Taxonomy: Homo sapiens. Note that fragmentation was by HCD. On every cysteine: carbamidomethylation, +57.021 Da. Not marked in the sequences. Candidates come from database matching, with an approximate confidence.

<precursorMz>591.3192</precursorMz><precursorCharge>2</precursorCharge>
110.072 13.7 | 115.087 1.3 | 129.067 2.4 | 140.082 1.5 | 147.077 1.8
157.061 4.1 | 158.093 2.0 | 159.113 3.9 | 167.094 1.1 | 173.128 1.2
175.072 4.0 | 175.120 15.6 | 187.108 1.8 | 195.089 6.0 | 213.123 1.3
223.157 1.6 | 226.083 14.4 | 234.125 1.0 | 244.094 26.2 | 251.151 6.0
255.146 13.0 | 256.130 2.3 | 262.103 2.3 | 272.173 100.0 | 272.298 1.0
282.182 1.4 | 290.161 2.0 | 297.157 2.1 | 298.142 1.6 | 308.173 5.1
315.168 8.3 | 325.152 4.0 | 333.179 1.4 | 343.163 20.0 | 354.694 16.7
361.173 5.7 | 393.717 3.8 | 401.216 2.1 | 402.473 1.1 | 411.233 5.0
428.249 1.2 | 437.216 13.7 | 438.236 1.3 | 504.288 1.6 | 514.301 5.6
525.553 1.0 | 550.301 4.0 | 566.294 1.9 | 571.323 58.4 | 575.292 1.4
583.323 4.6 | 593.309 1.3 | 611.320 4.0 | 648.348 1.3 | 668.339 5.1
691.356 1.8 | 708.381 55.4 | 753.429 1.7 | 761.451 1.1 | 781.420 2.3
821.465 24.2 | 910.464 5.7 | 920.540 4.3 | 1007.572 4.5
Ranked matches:
1. SSSVLHGIEPR, 0.99
Theoretical neutral mass: 1180.6200 Da
Precursor mass error: +3.2 ppm
Share of listed intensity explained: 88%
Protein: Serine/threonine-protein phosphatase 6 regulatory subunit 2 (PPP6R2, O75170)
Residues: 301-311
Measured neutral mass: 1180.624 Da
Order not fixed by the main ion series: none
Annotation:
110.072 13.7 = imm. H | 115.087 1.3 = unassigned | 129.067 2.4 = unassigned | 140.082 1.5 = unassigned | 147.077 1.8 = a2
157.061 4.1 = b2-H2O | 158.093 2.0 = y1-NH3 | 159.113 3.9 = internal SV-CO | 167.094 1.1 = internal HG-CO | 173.128 1.2 = unassigned
175.072 4.0 = b2 | 175.120 15.6 = y1 | 187.108 1.8 = internal SV | 195.089 6.0 = internal HG | 213.123 1.3 = unassigned
223.157 1.6 = internal LH-CO | 226.083 14.4 = unassigned | 234.125 1.0 = unassigned | 244.094 26.2 = b3-H2O | 251.151 6.0 = internal LH
255.146 13.0 = y2-NH3 | 256.130 2.3 = unassigned | 262.103 2.3 = b3 | 272.173 100.0 = y2 | 272.298 1.0 = unassigned
282.182 1.4 = unassigned | 290.161 2.0 = unassigned | 297.157 2.1 = b6-H2O++ | 298.142 1.6 = unassigned | 308.173 5.1 = internal LHG
315.168 8.3 = unassigned | 325.152 4.0 = unassigned | 333.179 1.4 = a4 | 343.163 20.0 = b4-H2O | 354.694 16.7 = y6++
361.173 5.7 = b4 | 393.717 3.8 = unassigned | 401.216 2.1 = y3 | 402.473 1.1 = unassigned | 411.233 5.0 = y7++
428.249 1.2 = unassigned | 437.216 13.7 = internal HGIE | 438.236 1.3 = unassigned | 504.288 1.6 = y9++ | 514.301 5.6 = y4
525.553 1.0 = unassigned | 550.301 4.0 = unassigned | 566.294 1.9 = unassigned | 571.323 58.4 = y5 | 575.292 1.4 = unassigned
583.323 4.6 = a6 | 593.309 1.3 = b6-H2O | 611.320 4.0 = b6 | 648.348 1.3 = unassigned | 668.339 5.1 = b7
691.356 1.8 = y6-NH3 | 708.381 55.4 = y6 | 753.429 1.7 = a8 | 761.451 1.1 = unassigned | 781.420 2.3 = b8
821.465 24.2 = y7 | 910.464 5.7 = b9 | 920.540 4.3 = y8 | 1007.572 4.5 = y9